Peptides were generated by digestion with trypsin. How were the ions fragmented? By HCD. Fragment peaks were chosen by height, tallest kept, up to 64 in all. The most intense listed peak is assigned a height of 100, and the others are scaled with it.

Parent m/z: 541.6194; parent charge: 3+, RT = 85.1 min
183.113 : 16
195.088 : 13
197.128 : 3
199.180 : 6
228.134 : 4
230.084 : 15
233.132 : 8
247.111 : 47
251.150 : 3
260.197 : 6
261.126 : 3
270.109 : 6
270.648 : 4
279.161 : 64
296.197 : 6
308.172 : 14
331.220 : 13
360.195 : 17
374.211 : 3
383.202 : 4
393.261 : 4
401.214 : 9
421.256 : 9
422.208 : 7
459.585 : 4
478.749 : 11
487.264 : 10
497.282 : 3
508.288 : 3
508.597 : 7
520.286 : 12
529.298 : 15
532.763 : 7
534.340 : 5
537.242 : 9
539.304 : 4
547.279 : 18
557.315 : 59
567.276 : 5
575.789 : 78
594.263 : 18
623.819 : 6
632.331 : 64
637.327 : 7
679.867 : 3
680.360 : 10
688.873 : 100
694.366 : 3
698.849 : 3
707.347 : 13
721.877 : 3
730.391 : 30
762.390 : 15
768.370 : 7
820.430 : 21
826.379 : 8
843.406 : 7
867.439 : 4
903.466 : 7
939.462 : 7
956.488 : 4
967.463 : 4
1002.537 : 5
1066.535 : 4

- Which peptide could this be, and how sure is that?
  VM[Oxidation]LIGHLGNDPERR
Reliability: 99%

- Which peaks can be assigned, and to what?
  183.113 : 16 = b2-CH4SO
195.088 : 13 = int GH
197.128 : 3 = ?
199.180 : 6 = ?
228.134 : 4 = ?
230.084 : 15 = ?
233.132 : 8 = int M[Oxidation]L-CO
247.111 : 47 = b2
251.150 : 3 = int HL
260.197 : 6 = ?
261.126 : 3 = int M[Oxidation]L
270.109 : 6 = ?
270.648 : 4 = y4-NH3++
279.161 : 64 = y4++
296.197 : 6 = b3-CH4SO
308.172 : 14 = int IGH
331.220 : 13 = y2
360.195 : 17 = b3
374.211 : 3 = int M[Oxidation]LI
383.202 : 4 = int PER
393.261 : 4 = ?
401.214 : 9 = ?
421.256 : 9 = int LIGH
422.208 : 7 = y7++
459.585 : 4 = y12+++
478.749 : 11 = y8++
487.264 : 10 = ?
497.282 : 3 = ?
508.288 : 3 = ?
508.597 : 7 = y13+++
520.286 : 12 = precursor-CH4SO+++
529.298 : 15 = ?
532.763 : 7 = ?
534.340 : 5 = ?
537.242 : 9 = ?
539.304 : 4 = y4-H2O
547.279 : 18 = y9++
557.315 : 59 = y4
567.276 : 5 = y10-NH3++
575.789 : 78 = y10++
594.263 : 18 = ?
623.819 : 6 = y11-NH3++
632.331 : 64 = y11++
637.327 : 7 = ?
679.867 : 3 = y12-H2O++
680.360 : 10 = y12-NH3++
688.873 : 100 = y12++
694.366 : 3 = ?
698.849 : 3 = ?
707.347 : 13 = ?
721.877 : 3 = ?
730.391 : 30 = y13-CH4SO++
762.390 : 15 = y13++
768.370 : 7 = y6-H2O
820.430 : 21 = ?
826.379 : 8 = y7-NH3
843.406 : 7 = y7
867.439 : 4 = ?
903.466 : 7 = ?
939.462 : 7 = y8-NH3
956.488 : 4 = y8
967.463 : 4 = ?
1002.537 : 5 = b10-CH4SO
1066.535 : 4 = b10